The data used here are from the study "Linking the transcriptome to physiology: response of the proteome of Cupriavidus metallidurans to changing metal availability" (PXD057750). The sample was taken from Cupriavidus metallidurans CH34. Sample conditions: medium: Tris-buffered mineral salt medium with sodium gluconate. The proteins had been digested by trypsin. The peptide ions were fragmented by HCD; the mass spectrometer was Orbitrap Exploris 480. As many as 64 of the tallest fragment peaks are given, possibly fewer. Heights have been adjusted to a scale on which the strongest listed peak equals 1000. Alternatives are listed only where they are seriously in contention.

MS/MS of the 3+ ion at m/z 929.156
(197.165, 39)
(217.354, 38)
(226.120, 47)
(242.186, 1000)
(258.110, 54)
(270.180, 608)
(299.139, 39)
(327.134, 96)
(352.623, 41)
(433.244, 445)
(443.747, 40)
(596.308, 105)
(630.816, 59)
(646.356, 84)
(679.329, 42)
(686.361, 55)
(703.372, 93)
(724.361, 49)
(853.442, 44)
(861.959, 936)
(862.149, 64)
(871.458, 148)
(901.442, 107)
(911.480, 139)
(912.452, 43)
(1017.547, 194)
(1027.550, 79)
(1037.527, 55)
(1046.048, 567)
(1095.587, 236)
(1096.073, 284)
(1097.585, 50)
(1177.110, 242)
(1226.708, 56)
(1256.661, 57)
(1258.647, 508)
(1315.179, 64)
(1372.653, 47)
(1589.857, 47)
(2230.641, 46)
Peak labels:
* 646.36 = y6
* 703.37 = y7 +G
* 871.46 = y9 +PA
* 1027.55 = y11 +VG
* 861.96 = y17 2+
* 1017.55 = y20 2+ +PVD
* 1046.05 = y21 2+ +G
* 1095.59 = y22 2+ +V
* 1177.11 = y23 2+ +Y
* 1258.65 = y24 2+ +Y
* 1315.18 = y25 2+ +I
* 270.18 = b2 +[Carbamidomethyl]-VI
* 433.24 = b3 +Y
* 596.31 = b4 +Y
* 853.44 = y9-H2O
* 1037.53 = y21-NH3 2+
* 242.19 = a2
* 226.12 = internal GPA
* 299.14 = internal YY-CO
* 327.13 = internal YY
Sequence: [Carbamidomethyl]-VIYYVGPVDPVRDEVVGPAGPTTATR (prob. 35%)
Measured neutral mass: 2784.446 Da